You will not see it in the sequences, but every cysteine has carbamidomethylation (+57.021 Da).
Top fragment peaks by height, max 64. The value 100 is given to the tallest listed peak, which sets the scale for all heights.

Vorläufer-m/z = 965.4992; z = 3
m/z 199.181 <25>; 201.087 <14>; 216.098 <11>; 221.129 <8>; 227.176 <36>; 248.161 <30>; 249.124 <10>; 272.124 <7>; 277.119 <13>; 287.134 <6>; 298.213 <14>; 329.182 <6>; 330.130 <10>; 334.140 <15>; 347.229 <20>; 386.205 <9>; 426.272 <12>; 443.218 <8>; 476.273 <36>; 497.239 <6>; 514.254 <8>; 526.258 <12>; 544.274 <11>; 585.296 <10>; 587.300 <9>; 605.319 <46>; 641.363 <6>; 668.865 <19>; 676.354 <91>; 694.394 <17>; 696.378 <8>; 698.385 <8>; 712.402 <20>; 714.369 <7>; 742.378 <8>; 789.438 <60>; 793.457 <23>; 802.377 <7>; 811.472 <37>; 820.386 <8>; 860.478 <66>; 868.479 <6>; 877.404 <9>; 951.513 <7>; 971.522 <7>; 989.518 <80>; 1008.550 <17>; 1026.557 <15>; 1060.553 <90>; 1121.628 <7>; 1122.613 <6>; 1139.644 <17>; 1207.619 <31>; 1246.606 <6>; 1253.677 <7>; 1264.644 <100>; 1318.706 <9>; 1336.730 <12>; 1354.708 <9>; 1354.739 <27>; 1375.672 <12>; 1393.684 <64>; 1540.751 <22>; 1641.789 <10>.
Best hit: LLAQGGTAVGTGINTFEGFAEAIAEEVTK (0.99)
Modified residues: none
Chemical formula: C128H204N32O44
Calculated monoisotopic mass: 2893.4709 Da
Precursor mass error: +1.7 ppm
Bond coverage: 23 of 28
From protein: fumarate hydratase (SMACR_05224, A0A8S8ZTA8)
Assigned peaks: 248.161 [y(2)], 347.229 [y(3)], 476.273 [y(4)], 605.319 [y(5)], 676.354 [y(6)], 789.438 [y(7)], 860.478 [y(8)], 989.518 [y(9)], 1060.553 [y(10)], 1207.619 [y(11)], 1264.644 [y(12)], 1393.684 [y(13)], 1540.751 [y(14)], 1641.789 [y(15)], 227.176 [b(2)], 298.213 [b(3)], 426.272 [b(4)], 641.363 [b(7)], 712.402 [b(8)], 811.472 [b(9)], 868.479 [b(10)], 1026.557 [b(12)], 1139.644 [b(13)], 1253.677 [b(14)], 1354.739 [b(15)], 587.300 [y(5)-H2O], 1375.672 [y(13)-H2O], 694.394 [b(8)-H2O], 793.457 [b(9)-H2O], 1008.550 [b(12)-H2O], 1121.628 [b(13)-H2O], 1122.613 [b(13)-NH3], 1336.730 [b(15)-H2O], 199.181 [a(2)], 201.087 [internal AE], 216.098 [internal NT], 221.129 [internal TF-CO], 249.124 [internal TF], 272.124 [internal AEA], 277.119 [internal FE], 287.134 [internal GGTA], 329.182 [internal INT], 330.130 [internal AEE], 334.140 [internal FEG], 386.205 [internal TGIN], 443.218 [internal IAEE]

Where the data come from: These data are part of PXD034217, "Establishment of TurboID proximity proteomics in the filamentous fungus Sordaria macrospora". The sample was obtained from Sordaria macrospora. Mycelium ground in liquid nitrogen, lysed, SDS-denatured; biotinylated proteins enriched on Strep-Tactin Sepharose, short SDS-PAGE, in-gel trypsin digest, C18 StageTips; nanoLC C18 50 cm, Q Exactive HF, HCD, label-free quantification (MaxQuant). Digested with trypsin. The data come from Q Exactive HF. Multiply charged fragments may be listed at their singly charged m/z, since the data were charge-deconvoluted.